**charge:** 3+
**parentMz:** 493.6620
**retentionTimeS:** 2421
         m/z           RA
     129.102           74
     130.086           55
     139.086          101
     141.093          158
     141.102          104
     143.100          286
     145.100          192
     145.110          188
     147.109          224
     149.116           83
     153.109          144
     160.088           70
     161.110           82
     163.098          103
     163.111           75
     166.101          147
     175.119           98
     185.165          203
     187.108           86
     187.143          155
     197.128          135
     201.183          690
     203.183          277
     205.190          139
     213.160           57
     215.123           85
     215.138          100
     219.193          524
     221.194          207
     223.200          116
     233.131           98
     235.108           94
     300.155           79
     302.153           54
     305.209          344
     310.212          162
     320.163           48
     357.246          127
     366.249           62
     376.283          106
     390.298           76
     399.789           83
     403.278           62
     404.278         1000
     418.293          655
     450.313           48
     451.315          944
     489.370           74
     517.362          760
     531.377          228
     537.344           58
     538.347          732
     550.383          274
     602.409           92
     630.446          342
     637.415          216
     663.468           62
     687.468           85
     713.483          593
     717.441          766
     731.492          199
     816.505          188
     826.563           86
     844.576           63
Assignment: (+304.21)-ILADVLVK(+304.21) (99%)
Chemical formula: C55[13C]14H123N15[15N]2O17; Theoretical neutral mass: 1477.9693 Da; Bond coverage: 7 of 7; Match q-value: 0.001; Protein's organism: Microcystis aeruginosa; Precursor neutral mass: 1477.964 Da; Stretches of unproven order: none
Fragment matches: 300.155 (int(LAD)); 305.209 (whole tag); 390.298 (a1); 418.293 (b1); 451.315 (y1); 531.377 (b2); 550.383 (y2); 602.409 (b3); 663.468 (y3); 717.441 (b4); 816.505 (b5)

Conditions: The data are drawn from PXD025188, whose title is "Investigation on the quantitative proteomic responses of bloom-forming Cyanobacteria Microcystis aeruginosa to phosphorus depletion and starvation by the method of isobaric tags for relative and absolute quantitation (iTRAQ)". The sample is from Microcystis aeruginosa. The study asks how phosphorus limitation changes the proteome of the bloom-forming cyanobacterium Microcystis aeruginosa FACHB-905 and its microcystin production. Cultures were grown for 7 days at 5.4, 0.054 or 0 mg/L phosphorus, and biological replicates were combined in one 8-plex iTRAQ experiment. The runs are the 15 SCX fractions of that single labelled mixture. Conditions of this sample: strain: FACHB-905; material: cells; medium: BG-11 with varied phosphorus; time: 7 days; mixed conditions: phosphorus 5.4 mg/L (2 replicates), 0.054 mg/L (3 replicates), 0 mg/L (3 replicates); fraction: SCX fraction 6. Cleaved with trypsin. MS2 spectra: HCD, acquired on Q Exactive HF.